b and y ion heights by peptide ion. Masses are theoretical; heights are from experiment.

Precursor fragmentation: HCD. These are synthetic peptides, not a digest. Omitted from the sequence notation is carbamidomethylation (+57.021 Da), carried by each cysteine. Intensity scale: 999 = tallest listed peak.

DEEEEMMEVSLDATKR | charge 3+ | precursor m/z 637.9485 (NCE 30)
175.119 185 y1
238.153 15 y4++
245.077 999 b2
295.666 18 y5++
303.214 24 y2
374.119 236 b3
395.725 180 y7++
404.262 76 y3
445.259 137 y8++
475.299 203 y4
503.162 146 b4
509.780 193 y9++
575.300 408 y10++
590.326 346 y5
632.205 77 b5
640.820 514 y11++
703.410 236 y6
705.342 499 y12++
769.863 558 y13++
790.442 922 y7
834.384 626 y14++
889.510 540 y8
1018.553 428 y9
1149.593 213 y10
1280.634 29 y11

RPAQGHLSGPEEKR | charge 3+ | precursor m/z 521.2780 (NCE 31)
175.119 147 y1
303.214 252 y2
324.172 999 b6++
358.190 96 y6++
380.714 342 b7++
424.230 274 b8++
452.741 106 b9++
458.248 115 y8++
510.278 138 b5
630.310 172 b12++
647.337 338 b6
658.352 127 y5
715.373 326 y6
802.405 686 y7
915.489 134 y8

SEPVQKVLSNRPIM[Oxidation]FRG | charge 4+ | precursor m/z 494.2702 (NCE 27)
217.082 154 b2
435.908 12 y11+++
503.766 9 y8++
521.293 29 y13+++
547.282 88 y9++
554.315 64 y14+++
586.666 999 y15+++
603.824 103 y10++
653.358 69 y11++
717.406 61 y12++
781.435 97 y13++
830.969 10 y14++

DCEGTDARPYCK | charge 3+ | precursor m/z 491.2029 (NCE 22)
147.113 7 y1
276.065 227 b2
307.143 4 y2
397.703 289 y6++
405.107 54 b3
455.216 26 y7++
462.129 7 b4
505.740 42 y8++
534.251 641 y9++
563.177 9 b5
567.260 12 y4
598.772 999 y10++
678.204 30 b6
678.787 17 y11++
794.398 9 y6

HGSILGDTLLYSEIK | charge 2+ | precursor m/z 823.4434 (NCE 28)
147.113 519 y1
195.088 999 b2
260.197 462 y2
282.120 388 b3
389.239 84 y3
395.204 567 b4
447.738 118 b9++
476.271 363 y4
504.280 228 b10++
508.288 577 b5
565.309 98 b6
585.811 116 b11++
629.327 45 b12++
639.335 310 y5
680.336 200 b7
752.419 192 y6
781.384 110 b8
865.503 82 y7
894.468 307 b9
966.551 247 y8
1007.552 472 b10
1081.578 130 y9
1138.599 865 y10
1170.615 224 b11
1251.683 629 y11
1257.647 92 b12
1364.767 192 y12
1386.690 300 b13
1451.799 393 y13
1508.821 362 y14